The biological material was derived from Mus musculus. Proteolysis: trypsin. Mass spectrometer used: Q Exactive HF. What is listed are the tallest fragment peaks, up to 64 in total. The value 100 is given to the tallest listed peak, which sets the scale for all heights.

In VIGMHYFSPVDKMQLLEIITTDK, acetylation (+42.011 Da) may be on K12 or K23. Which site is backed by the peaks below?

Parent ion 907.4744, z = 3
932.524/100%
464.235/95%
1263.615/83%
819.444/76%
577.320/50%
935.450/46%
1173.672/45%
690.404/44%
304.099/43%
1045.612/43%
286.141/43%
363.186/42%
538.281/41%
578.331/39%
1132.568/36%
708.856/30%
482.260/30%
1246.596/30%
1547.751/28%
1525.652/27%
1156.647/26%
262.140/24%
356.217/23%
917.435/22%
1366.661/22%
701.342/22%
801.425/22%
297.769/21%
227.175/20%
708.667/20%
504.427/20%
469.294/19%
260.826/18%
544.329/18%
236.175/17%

site: K12 | peptide: VIGMHYFSPVDK[Acetyl]MQLLEIITTDK. ion(s): y4 at 464.235, y7 at 819.444 and y8 at 932.524 | fits: K12 | does not fit: K23.

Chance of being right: 99%
Assigned peaks: y2 (262.140), y3 (363.186), y4 (464.235), y5 (577.320), y6 (690.404), y7 (819.444), y8 (932.524), y9 (1045.612), y10 (1173.672), b5 (538.281), b6 (701.342), b8 (935.450), b11 (1246.596), b12++ (708.856), b13 (1547.751), y7-H2O (801.425), y10-NH3 (1156.647), y10-H2O++ (578.331), b8-H2O (917.435), LL internal (227.175), DK[Acetyl] internal (286.141), LLE internal (356.217), PVDK[Acetyl] internal (482.260)